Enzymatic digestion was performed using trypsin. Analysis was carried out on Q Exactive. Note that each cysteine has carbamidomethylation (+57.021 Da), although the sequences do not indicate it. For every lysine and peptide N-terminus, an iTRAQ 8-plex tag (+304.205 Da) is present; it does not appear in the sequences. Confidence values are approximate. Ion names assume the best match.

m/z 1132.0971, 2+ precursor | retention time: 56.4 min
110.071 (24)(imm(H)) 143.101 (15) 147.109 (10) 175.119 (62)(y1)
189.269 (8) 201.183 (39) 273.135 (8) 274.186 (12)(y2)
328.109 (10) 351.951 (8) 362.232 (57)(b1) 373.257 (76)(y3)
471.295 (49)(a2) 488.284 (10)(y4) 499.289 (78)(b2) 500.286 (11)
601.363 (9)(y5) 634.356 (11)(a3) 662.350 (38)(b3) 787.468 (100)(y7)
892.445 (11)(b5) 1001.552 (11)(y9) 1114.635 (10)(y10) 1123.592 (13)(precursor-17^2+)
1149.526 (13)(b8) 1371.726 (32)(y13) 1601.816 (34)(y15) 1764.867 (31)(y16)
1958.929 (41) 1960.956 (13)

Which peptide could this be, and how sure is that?
* GHYTEGAELVDSVLDVVR | secure

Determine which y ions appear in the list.
y1, y2, y3, y4, y5, y7, y9, y10, y13, y15 and y16.